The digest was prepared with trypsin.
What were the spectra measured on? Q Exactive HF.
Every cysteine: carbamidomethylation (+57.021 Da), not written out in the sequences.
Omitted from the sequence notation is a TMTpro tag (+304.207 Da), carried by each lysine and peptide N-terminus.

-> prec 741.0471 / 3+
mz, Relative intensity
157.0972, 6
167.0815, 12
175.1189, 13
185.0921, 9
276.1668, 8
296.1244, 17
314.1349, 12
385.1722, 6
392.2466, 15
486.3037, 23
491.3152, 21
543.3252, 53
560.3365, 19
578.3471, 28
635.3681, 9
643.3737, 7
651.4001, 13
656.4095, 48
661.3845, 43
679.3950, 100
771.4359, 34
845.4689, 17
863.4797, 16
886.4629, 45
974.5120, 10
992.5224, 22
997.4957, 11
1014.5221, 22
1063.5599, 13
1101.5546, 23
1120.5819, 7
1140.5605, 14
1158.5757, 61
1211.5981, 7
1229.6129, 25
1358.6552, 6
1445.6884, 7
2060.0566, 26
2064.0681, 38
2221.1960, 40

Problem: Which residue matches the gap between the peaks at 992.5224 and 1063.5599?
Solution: Peak-to-peak difference 71.0375; matches alanine (A), residue mass 71.0371.

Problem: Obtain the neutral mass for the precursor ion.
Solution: 2220.119 Da, obtained as 3 × (m/z − 1.00728).

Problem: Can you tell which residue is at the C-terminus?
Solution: The residue is arginine (R).

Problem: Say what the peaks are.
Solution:
- 157.0972: internal PS-CO
- 167.0815: internal PS-H2O
- 175.1189: y(1)
- 185.0921: internal PS
- 276.1668: y(2)
- 296.1244: internal PSE-H2O
- 314.1349: internal PSE
- 385.1722: internal PSEA
- 392.2466: b(1)
- 486.3037: y(4)
- 491.3152: b(2)
- 543.3252: y(5)
- 560.3365: b(3)-H2O
- 578.3471: b(3)
- 651.4001: a(4)
- 656.4095: y(6)
- 661.3845: b(4)-H2O
- 679.3950: b(4)
- 771.4359: y(7)
- 845.4689: b(6)-H2O
- 863.4797: b(6)
- 886.4629: y(8)
- 974.5120: b(7)-H2O
- 992.5224: b(7)
- 997.4957: y(9)-NH3
- 1014.5221: y(9)
- 1063.5599: b(8)
- 1101.5546: y(10)
- 1120.5819: b(9)
- 1140.5605: y(11)-H2O
- 1158.5757: y(11)
- 1211.5981: y(12)-H2O
- 1229.6129: y(12)
- 1358.6552: y(13)
- 1445.6884: y(14)

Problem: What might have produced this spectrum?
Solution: SVSTPSEAGSQDDLGPLTR (99%)

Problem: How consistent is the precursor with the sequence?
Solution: The m/z calculates to 741.0471, so the error is 0.0 ppm.